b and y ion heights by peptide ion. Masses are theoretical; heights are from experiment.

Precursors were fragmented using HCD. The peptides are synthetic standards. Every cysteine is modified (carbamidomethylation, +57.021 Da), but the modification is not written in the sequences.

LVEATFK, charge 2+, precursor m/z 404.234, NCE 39
147.113 ... 100 (y(1))
213.160 ... 18 (b(2))
294.181 ... 85 (y(2))
395.229 ... 41 (y(3))
466.266 ... 30 (y(4))
595.309 ... 41 (y(5))
694.377 ... 18 (y(6))

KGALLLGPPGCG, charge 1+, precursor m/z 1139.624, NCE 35
186.124 ... 2 (b(2))
236.070 ... 4 (y(2))
257.161 ... 4 (b(3))
293.091 ... 2 (y(3))
370.245 ... 13 (b(4))
390.144 ... 27 (y(4))
483.329 ... 19 (b(5))
487.197 ... 100 (y(5))
544.218 ... 23 (y(6))
596.413 ... 15 (b(6))
653.434 ... 10 (b(7))
657.302 ... 4 (y(7))
750.487 ... 2 (b(8))

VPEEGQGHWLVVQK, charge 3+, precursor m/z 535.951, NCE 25
147.113 ... 6 (y(1))
197.128 ... 7 (b(2))
275.171 ... 4 (y(2))
326.171 ... 1 (b(3))
374.240 ... 5 (y(3))
386.739 ... 1 (y(6)^2+)
417.691 ... 8 (b(8)^2+)
455.269 ... 1 (y(7)^2+)
473.308 ... 4 (y(4))
483.780 ... 2 (y(8)^2+)
510.730 ... 6 (b(9)^2+)
547.809 ... 1 (y(9)^2+)
567.272 ... 12 (b(10)^2+)
576.320 ... 9 (y(10)^2+)
586.392 ... 9 (y(5))
616.807 ... 14 (b(11)^2+)
640.841 ... 20 (y(11)^2+)
666.341 ... 4 (b(12)^2+)
705.362 ... 51 (y(12)^2+)
730.370 ... 3 (b(13)^2+)
753.889 ... 100 (y(13)^2+)
772.472 ... 11 (y(6))
834.374 ... 3 (b(8))
966.552 ... 1 (y(8))
1133.537 ... 3 (b(10))
1232.606 ... 2 (b(11))

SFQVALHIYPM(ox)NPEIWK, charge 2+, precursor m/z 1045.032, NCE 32
147.113 ... 19 (y(1))
235.108 ... 18 (b(2))
333.192 ... 100 (y(2))
363.166 ... 51 (b(3))
446.276 ... 24 (y(3))
462.235 ... 33 (b(4))
533.272 ... 54 (b(5))
575.319 ... 5 (y(4))
646.356 ... 23 (b(6))
672.372 ... 46 (y(5))
722.358 ... 8 (y(11)^2+)
783.415 ... 83 (b(7))
786.414 ... 14 (y(6))
896.499 ... 72 (b(8))
971.980 ... 5 (b(16)^2+)
1030.503 ... 48 (y(8))
1059.562 ... 92 (b(9))
1156.615 ... 5 (b(10))
1193.566 ... 36 (y(9))
1303.650 ... 7 (b(11))
1306.650 ... 20 (y(10))
1417.693 ... 19 (b(12))
1443.709 ... 23 (y(11))
1627.830 ... 8 (y(13))
1643.789 ... 8 (b(14))
1756.873 ... 5 (b(15))

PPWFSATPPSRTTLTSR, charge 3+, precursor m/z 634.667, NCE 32
175.119 ... 10 (y(1))
195.113 ... 2 (b(2))
381.192 ... 5 (b(3))
528.261 ... 2 (b(4))
558.312 ... 19 (y(10)^2+)
608.836 ... 10 (y(11)^2+)
644.354 ... 16 (y(12)^2+)
678.378 ... 3 (y(6))
686.330 ... 2 (b(6))
687.870 ... 55 (y(13)^2+)
761.405 ... 100 (y(14)^2+)
787.377 ... 6 (b(7))
854.444 ... 60 (y(15)^2+)
902.971 ... 45 (y(16)^2+)

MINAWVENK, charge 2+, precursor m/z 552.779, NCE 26
147.113 ... 2 (y(1))
245.132 ... 29 (b(2))
261.156 ... 8 (y(2))
359.175 ... 13 (b(3))
373.695 ... 1 (y(6)^2+)
390.198 ... 8 (y(3))
430.212 ... 7 (b(4))
430.717 ... 2 (y(7)^2+)
487.259 ... 2 (y(8)^2+)
489.267 ... 13 (y(4))
616.291 ... 2 (b(5))
675.346 ... 24 (y(5))
715.360 ... 2 (b(6))
746.383 ... 20 (y(6))
844.402 ... 2 (b(7))
860.426 ... 100 (y(7))
973.510 ... 13 (y(8))

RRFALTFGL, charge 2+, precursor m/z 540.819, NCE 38
132.102 ... 88 (y(1))
189.123 ... 100 (y(2))
266.161 ... 30 (b(4)^2+)
313.210 ... 15 (b(2))
322.703 ... 27 (b(5)^2+)
336.192 ... 27 (y(3))
373.227 ... 60 (b(6)^2+)
446.761 ... 32 (b(7)^2+)
462.769 ... 11 (y(8)^2+)
475.272 ... 58 (b(8)^2+)
531.315 ... 13 (b(4))
644.399 ... 16 (b(5))
745.447 ... 20 (b(6))
924.530 ... 12 (y(8))

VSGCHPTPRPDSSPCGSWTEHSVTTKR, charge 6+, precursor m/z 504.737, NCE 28
175.119 ... 8 (y(1))
187.108 ... 10 (b(2))
253.158 ... 1 (y(4)^2+)
271.113 ... 1 (b(5)^2+)
303.214 ... 2 (y(2))
346.208 ... 2 (y(6)^2+)
353.524 ... 3 (y(9)^3+)
404.262 ... 5 (y(3))
414.738 ... 25 (y(7)^2+)
415.551 ... 9 (y(10)^3+)
431.200 ... 2 (b(12)^3+)
444.562 ... 8 (y(11)^3+)
460.210 ... 19 (b(13)^3+)
463.569 ... 5 (y(12)^3+)
479.259 ... 14 (y(8)^2+)
492.561 ... 1 (b(14)^3+)
496.740 ... 1 (b(9)^2+)
505.309 ... 15 (y(4))
516.912 ... 2 (y(13)^3+)
529.783 ... 73 (y(9)^2+)
541.219 ... 4 (b(5))
545.905 ... 3 (b(15)^3+)
549.263 ... 48 (y(14)^3+)
593.923 ... 1 (b(17)^3+)
602.780 ... 2 (b(11)^2+)
604.378 ... 6 (y(5))
622.823 ... 80 (y(10)^2+)
646.296 ... 6 (b(12)^2+)
666.339 ... 32 (y(11)^2+)
689.812 ... 43 (b(13)^2+)
691.410 ... 16 (y(6))
694.849 ... 100 (y(12)^2+)
762.362 ... 2 (y(20)^3+)
774.865 ... 19 (y(13)^2+)
818.354 ... 3 (b(15)^2+)
823.391 ... 10 (y(14)^2+)
828.469 ... 8 (y(7))
846.865 ... 6 (b(16)^2+)
890.380 ... 1 (b(17)^2+)
957.511 ... 3 (y(8))
1058.559 ... 3 (y(9))